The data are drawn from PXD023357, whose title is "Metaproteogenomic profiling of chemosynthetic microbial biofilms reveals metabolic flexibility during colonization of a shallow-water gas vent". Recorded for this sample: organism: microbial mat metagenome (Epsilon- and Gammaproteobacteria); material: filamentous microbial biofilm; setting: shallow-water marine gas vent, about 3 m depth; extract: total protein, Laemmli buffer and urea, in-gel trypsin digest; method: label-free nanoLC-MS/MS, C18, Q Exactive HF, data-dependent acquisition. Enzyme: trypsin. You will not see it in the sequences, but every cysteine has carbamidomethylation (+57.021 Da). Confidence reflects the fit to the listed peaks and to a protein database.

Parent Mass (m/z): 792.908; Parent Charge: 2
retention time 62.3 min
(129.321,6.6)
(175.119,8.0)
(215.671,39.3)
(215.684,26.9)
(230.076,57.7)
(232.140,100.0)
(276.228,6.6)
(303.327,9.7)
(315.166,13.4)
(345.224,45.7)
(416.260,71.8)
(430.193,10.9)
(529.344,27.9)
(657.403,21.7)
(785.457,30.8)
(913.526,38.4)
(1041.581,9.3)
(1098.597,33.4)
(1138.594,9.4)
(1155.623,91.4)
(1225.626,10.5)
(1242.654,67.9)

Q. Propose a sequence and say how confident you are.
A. GGDLSGGQQQQLAIGR
Conf.: high

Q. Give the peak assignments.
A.
175.12 y1
230.08 b3
232.14 y2
315.17 LSGG internal
345.22 y3
416.26 y4
430.19 b5
529.34 y5
657.40 y6
785.46 y7
913.53 y8
1041.58 y9
1098.60 y10
1138.59 y11-NH3
1155.62 y11
1225.63 y12-NH3
1242.65 y12